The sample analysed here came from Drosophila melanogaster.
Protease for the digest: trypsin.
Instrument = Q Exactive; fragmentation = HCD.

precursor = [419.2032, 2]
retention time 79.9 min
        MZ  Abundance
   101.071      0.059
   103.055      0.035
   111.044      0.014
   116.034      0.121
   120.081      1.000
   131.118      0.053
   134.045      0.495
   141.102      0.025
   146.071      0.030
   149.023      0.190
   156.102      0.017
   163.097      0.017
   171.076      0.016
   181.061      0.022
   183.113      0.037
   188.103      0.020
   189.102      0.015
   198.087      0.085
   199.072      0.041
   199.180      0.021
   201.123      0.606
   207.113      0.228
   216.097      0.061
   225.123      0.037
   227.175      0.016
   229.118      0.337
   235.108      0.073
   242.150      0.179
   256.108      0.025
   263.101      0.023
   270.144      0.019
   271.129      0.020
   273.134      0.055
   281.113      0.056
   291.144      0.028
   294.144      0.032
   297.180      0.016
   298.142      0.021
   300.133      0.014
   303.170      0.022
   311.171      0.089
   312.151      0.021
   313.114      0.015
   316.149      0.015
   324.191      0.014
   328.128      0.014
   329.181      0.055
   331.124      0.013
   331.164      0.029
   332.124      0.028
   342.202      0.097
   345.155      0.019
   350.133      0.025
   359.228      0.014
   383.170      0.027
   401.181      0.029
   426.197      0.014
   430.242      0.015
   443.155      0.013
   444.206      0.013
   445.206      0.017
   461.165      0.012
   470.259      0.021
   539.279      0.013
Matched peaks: 134.045 [y1+ +D], 281.113 [y2+ +F], 229.118 [b2+ +DL], 342.202 [b3+ +L], 470.259 [b4+ +Q], 116.034 [y1-H2O+], 263.101 [y2-H2O+], 350.133 [y3-H2O+], 324.191 [b3-H2O+], 539.279 [b5-H2O+], 201.123 [a2+], 188.103 [QS-CO internal], 198.087 [QS-H2O internal], 199.180 [LL-CO internal], 207.113 [SF-CO internal], 216.097 [QS internal], 227.175 [LL internal], 235.108 [SF internal], 242.150 [LQ internal], 311.171 [LQS-H2O internal], 329.181 [LQS internal], 101.071 [Q immonium], 120.081 [F immonium]
Putative peptide: DLLQSFD - very strong, 98%
Intensity explained: 77%
Bonds covered: 5 of 6
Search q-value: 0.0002
From protein: IP09724p (Dmel\CG15877, Q9W019)
Location: 271-277
Species: Drosophila melanogaster
Stretches of unproven order: D1-L2